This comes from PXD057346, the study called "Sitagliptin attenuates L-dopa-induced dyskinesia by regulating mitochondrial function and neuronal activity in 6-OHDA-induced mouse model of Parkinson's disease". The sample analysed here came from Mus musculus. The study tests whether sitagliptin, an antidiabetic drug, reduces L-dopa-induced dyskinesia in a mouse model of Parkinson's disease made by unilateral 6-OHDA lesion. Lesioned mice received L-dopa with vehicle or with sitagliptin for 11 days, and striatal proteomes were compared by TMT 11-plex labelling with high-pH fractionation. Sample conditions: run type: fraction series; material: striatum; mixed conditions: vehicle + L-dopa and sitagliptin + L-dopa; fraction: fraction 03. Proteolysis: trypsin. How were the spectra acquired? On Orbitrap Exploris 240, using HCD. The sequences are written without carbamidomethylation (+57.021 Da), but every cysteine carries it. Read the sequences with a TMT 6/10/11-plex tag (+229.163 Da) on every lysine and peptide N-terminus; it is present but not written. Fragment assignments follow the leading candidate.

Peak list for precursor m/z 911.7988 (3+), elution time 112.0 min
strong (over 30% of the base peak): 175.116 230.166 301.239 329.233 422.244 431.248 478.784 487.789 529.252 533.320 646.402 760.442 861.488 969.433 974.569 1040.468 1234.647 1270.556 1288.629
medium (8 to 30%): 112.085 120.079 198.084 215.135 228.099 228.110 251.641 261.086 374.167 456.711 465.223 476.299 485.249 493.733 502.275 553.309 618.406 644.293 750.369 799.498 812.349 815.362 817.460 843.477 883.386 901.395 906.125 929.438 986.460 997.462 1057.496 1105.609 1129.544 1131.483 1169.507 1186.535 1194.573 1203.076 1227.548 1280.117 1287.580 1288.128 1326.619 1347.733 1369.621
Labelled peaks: 861.49 is b6; 1234.65 is b9; 230.17 is tag ion; 974.57 is b7; 760.44 is b5; 1270.56 is y13-NH3; 646.40 is b4; 329.23 is b1; 1040.47 is y11-NH3; 301.24 is a1; 175.12 is y1; 529.25 is y11²⁺; 969.43 is y10-NH3; 533.32 is b3; 1105.61 is b8; 843.48 is b6-H2O; 1203.08 is y23²⁺; 1369.62 is y14-NH3; 493.73 is y10²⁺; 1169.51 is y12-NH3; 261.09 is internal ME; 986.46 is y10; 1129.54 is y22²⁺; 750.37 is y15²⁺; 1057.50 is y11; 476.30 is b2; 1287.58 is y13; 112.09 is Imm-R-NH3; 906.13 is precursor-NH3³⁺; 1347.73 is b10; 456.71 is y9-NH3²⁺; 502.28 is y4; 485.25 is y4-NH3; 644.29 is y13²⁺; 120.08 is Imm-F; 374.17 is internal LME; 929.44 is y9; 465.22 is y9²⁺; 618.41 is a4; 815.36 is y8-NH3; 251.64 is y4²⁺; 215.14 is internal TL; 1186.54 is y12; 1194.57 is y23-NH3²⁺
First choice: VFGLNTLMEIVTEAGPGSGEGNRR (very high)
Modified residues: only the fixed ones
Molecular formula: C114[13C]4H194N33[15N]O38S
Bond coverage: 17 of 23
From protein: MAP kinase-activating death domain protein (Madd, Q80U28)
Position in protein: 884-907